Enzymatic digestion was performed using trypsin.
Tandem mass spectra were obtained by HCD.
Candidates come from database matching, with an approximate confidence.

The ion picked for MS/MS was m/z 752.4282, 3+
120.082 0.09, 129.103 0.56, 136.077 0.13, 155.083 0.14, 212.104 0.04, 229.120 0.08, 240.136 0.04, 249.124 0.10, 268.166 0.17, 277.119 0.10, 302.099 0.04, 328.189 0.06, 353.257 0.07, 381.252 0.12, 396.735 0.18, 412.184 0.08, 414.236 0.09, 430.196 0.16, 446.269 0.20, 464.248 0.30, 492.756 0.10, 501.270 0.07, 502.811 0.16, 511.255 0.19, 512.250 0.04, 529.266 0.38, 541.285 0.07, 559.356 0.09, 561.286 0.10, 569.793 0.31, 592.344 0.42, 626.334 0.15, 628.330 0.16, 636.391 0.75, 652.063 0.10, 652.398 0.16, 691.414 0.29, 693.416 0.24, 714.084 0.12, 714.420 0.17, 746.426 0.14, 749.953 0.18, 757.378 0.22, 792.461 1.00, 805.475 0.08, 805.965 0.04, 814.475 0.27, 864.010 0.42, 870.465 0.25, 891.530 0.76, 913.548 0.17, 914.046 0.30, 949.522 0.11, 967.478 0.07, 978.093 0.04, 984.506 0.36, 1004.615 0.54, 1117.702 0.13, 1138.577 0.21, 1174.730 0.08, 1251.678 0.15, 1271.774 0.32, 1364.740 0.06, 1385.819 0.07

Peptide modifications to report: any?
Nope.

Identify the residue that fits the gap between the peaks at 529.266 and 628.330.
The gap comes to 99.064. The residue that fits is valine (V), residue mass 99.068.

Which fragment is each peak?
[(155.08, "internal PG"), (212.10, "internal NP"), (229.12, "internal VE"), (268.17, "internal PGL"), (302.10, "b3"), (328.19, "internal VVE"), (381.25, "internal PGLL"), (396.74, "y7^2"), (412.18, "b4-H2O"), (414.24, "internal GEKV"), (430.20, "b4"), (446.27, "y8^2"), (464.25, "y4"), (492.76, "b9^2"), (501.27, "a5"), (502.81, "y9^2"), (511.26, "b5-H2O"), (529.27, "b5"), (541.29, "b10^2"), (559.36, "y10^2"), (561.29, "b11-NH3^2"), (569.79, "b11^2"), (592.34, "y5"), (626.33, "b12^2"), (628.33, "b6"), (636.39, "y12^2"), (652.06, "y18^3"), (652.40, "y18^3 iso1"), (691.41, "y6"), (693.42, "y13^2"), (714.08, "y20^3"), (714.42, "y20^3 iso1"), (746.43, "prec-H2O^3"), (749.95, "y14^2"), (757.38, "b7"), (792.46, "y7"), (805.48, "y15-H2O^2"), (805.97, "y15-NH3^2"), (814.48, "y15^2"), (864.01, "y16^2"), (870.47, "b8"), (891.53, "y8"), (913.55, "y17^2"), (914.05, "y17^2 iso1"), (967.48, "b9-NH3"), (984.51, "b9"), (1004.62, "y9"), (1117.70, "y10"), (1138.58, "b11"), (1174.73, "y11"), (1271.77, "y12"), (1364.74, "b13"), (1385.82, "y13")]

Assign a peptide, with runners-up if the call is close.
DGEKVVEINPGLLVTVKTTSR
Estimated probability: 0.99